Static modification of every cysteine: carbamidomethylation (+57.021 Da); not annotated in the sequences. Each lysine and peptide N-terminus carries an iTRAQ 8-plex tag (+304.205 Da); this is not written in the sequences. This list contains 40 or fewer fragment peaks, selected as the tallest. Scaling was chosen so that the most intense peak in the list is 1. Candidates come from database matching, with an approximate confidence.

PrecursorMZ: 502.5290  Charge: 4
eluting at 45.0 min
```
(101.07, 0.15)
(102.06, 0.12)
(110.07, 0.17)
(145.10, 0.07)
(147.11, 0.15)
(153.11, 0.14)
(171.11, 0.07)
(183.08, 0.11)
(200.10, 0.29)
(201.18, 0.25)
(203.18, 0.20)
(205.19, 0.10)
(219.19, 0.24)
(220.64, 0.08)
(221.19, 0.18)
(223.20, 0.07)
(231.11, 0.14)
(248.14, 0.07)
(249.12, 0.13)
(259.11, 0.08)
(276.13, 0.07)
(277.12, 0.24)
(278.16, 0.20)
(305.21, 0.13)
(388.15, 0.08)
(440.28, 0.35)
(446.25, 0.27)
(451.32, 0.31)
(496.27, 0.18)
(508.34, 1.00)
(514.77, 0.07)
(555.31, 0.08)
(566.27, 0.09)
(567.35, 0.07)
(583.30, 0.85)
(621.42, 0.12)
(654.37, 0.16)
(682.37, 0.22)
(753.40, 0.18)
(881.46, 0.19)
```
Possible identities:
  DYVAQFEASALGK - 99%
PTMs: only the fixed ones | Precursor error: -3.2 ppm | Matched intensity: 55% | Observed mass: 2006.087 Da | Residues the ladder does not order: D1-Y2, F6-A10
Annotation: [(451.32, "y1"), (508.34, "y2"), (621.42, "y3"), (583.30, "b2"), (682.37, "b3"), (753.40, "b4"), (881.46, "b5"), (555.31, "a2"), (654.37, "a3"), (171.11, "int VA"), (200.10, "int AQ"), (249.12, "int FE-CO"), (259.11, "int FE-H2O"), (276.13, "int QF"), (277.12, "int FE"), (101.07, "immonium Q"), (102.06, "immonium E")]

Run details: The biological source of the sample is Capra hircus. Recorded for this sample: strain: Anhui white goat; material: ovary; itraq mix: prepubertal and pubertal ovaries. The peptides come from proteins digested with trypsin. For these measurements the instrument was Q Exactive HF.